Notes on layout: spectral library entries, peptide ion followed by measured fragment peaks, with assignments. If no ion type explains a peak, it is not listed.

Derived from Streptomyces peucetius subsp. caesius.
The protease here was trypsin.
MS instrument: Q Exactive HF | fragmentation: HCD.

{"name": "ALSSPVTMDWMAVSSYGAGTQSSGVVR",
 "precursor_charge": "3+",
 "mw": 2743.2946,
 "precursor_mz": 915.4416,
 "peakList": [[197.1287, 12, "internal-PV"], [203.0839, 7, "internal-MA"], [221.0924, 10, "internal-YG"], [254.1504, 10, "b3-18"], [272.1606, 8, "b3"], [274.1867, 16, "y2"], [308.1245, 10, "internal-SYG"], [341.1820, 20, "b4-18"], [429.2168, 8, "internal-PVTM"], [430.2786, 15, "y4"], [472.2495, 9, "y10-18(2+)"], [504.1899, 6, "internal-DWMA"], [517.3086, 18, "y5"], [544.2389, 23, "internal-PVTMD"], [604.3434, 41, "y6"], [732.3983, 30, "y7"], [833.4416, 21, "y8"], [890.4664, 98, "y9"], [961.5111, 32, "y10"], [1000.5256, 16, "y11-18"], [1001.5167, 11, "y11-17"], [1018.5311, 100, "y11"], [1088.5070, 13, "b10"], [1181.5840, 24, "y12"], [1219.5304, 11, "b11"], [1250.6328, 8, "y13-18"], [1268.6163, 23, "y13"], [1290.5670, 12, "b12"], [1355.6515, 27, "y14"]]}
ID confidence: confident, 99%

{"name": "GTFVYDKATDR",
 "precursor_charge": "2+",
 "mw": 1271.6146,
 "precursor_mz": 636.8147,
 "peakList": [[120.0810, 100, "Imm-F"], [131.0819, 11, "a2"], [136.0762, 32, "Imm-Y"], [141.0666, 5, "b2-18"], [158.0936, 8, "y1-17"], [159.0765, 12, "b2"], [175.1192, 60, "y1"], [288.1347, 47, "b3-18"], [306.1445, 14, "b3"], [434.7139, 10, "y7(2+)"], [462.2315, 18, "y4"], [484.2493, 12, "y8(2+)"], [557.7869, 7, "y9(2+)"], [590.3245, 36, "y5"], [608.3094, 7, "y10(2+)"], [627.8179, 7, "p-18(2+)"], [628.3019, 18, "p-17(2+)"], [705.3506, 29, "y6"], [868.4130, 67, "y7"], [967.4890, 20, "y8"]]}
ID confidence: confident, 99%

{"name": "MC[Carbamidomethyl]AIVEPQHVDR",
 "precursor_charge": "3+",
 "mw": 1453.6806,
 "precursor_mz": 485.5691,
 "peakList": [[101.0713, 10, "Imm-Q"], [104.0533, 62, "Imm-M"], [110.0716, 39, "Imm-H"], [112.0872, 10, "Imm-R-17"], [133.0431, 10, "Imm-C(cam)"], [158.0924, 10, "y1-17"], [175.1195, 90, "y1"], [284.1964, 9, "internal-AIV"], [290.1467, 14, "y2"], [292.0785, 24, "b2"], [345.1596, 17, "internal-C[Carbamidomethyl]AI"], [363.1176, 15, "b3"], [376.1957, 37, "y6(2+)"], [389.2152, 13, "y3"], [431.7116, 23, "y7-18(2+)"], [526.2739, 31, "y4"], [654.3305, 7, "y5"], [734.3632, 8, "y6-17"], [751.3856, 100, "y6"], [880.4255, 22, "y7"], [979.4957, 35, "y8"]]}
ID confidence: confident, 99%

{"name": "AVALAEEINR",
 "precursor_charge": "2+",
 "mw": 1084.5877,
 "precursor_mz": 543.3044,
 "peakList": [[84.0447, 5, "Imm-E-18"], [86.0970, 50, "Imm-L/I"], [87.0557, 5, "Imm-N"], [143.1182, 100, "a2"], [157.1338, 37, "internal-AL-28"], [158.0924, 5, "y1-17"], [171.1131, 92, "b2"], [173.0919, 4, "internal-AE-28"], [175.1193, 21, "y1"], [185.1286, 22, "internal-AL"], [200.1391, 5, "internal-IN-28"], [201.0870, 4, "internal-AE"], [228.1357, 5, "internal-IN"], [242.1502, 69, "b3"], [256.1655, 9, "internal-ALA"], [289.1642, 5, "y2"], [327.2395, 10, "a4"], [330.1306, 5, "internal-AEE"], [355.2329, 11, "b4"], [385.2201, 4, "y3-17"], [402.2446, 10, "y3"], [531.2885, 26, "y4"], [642.3177, 4, "y5-18"], [660.3325, 37, "y5"], [731.3686, 86, "y6"], [844.4545, 23, "y7"], [915.4892, 43, "y8"]]}
ID confidence: confident, 99%

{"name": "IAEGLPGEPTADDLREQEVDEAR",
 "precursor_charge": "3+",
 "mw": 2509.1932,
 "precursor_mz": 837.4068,
 "peakList": [[175.1187, 8, "y1"], [185.1286, 16, "b2"], [187.0713, 6, "internal-EG"], [201.0871, 7, "internal-AE"], [246.1561, 19, "y2"], [258.1086, 22, "internal-EQ"], [282.1455, 2, "internal-EGL-18"], [284.1238, 10, "internal-PGE"], [300.1550, 8, "internal-EGL"], [314.1708, 3, "b3"], [325.1864, 2, "internal-GLPG"], [343.1975, 23, "a4"], [353.1815, 2, "b4-18"], [371.1924, 28, "b4"], [375.1989, 21, "y3"], [456.2819, 18, "a5"], [466.2667, 2, "b5-18"], [484.2785, 5, "b5"], [589.2935, 4, "y5"], [622.8151, 21, "y10(2+)"], [680.3283, 10, "y11(2+)"], [863.4106, 2, "y15-18(2+)"], [872.4100, 36, "y15(2+)"], [965.4454, 7, "y17(2+)"], [975.4444, 2, "y8"], [1004.9623, 5, "y18-18(2+)"], [1005.4595, 6, "y18-17(2+)"], [1013.9693, 100, "y18(2+)"], [1099.0220, 8, "y20(2+)"], [1244.6174, 6, "y10"], [1359.6522, 2, "y11"]]}
ID confidence: confident, 99%